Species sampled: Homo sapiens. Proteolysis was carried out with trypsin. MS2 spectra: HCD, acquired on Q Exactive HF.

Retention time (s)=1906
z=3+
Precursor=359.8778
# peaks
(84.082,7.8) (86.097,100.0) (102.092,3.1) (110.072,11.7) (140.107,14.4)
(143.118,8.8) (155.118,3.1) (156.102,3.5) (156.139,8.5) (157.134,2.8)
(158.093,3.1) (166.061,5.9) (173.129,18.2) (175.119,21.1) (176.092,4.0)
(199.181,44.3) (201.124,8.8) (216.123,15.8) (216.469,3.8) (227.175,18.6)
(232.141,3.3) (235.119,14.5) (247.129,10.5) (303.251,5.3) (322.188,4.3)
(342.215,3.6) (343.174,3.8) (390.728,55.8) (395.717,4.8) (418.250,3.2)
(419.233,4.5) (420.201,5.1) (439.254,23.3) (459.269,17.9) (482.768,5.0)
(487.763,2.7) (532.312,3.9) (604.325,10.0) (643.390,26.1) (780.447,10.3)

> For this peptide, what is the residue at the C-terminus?
Arginine (R).

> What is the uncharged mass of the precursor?
Taking the proton mass 1.00728 off the m/z and then multiplying by 3 gives 1076.612 Da.

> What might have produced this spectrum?
LSPHK(prop)VQGR - fairly confident

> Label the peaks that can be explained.
- immonium L/I, 86.097
- immonium H, 110.072
- y(1)-NH3, 158.093
- a(2), 173.129
- y(1), 175.119
- b(2), 201.124
- y(2), 232.141
- int PH, 235.119
- int HK(prop), 322.188
- y(3)-NH3, 343.174
- y(6)++, 390.728
- y(7)++, 439.254
- y(4), 459.269
- y(8)++, 482.768
- y(5), 643.390
- y(6), 780.447

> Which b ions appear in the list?
b2.

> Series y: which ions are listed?
y1, y2, y4, y5, y6, y7 and y8.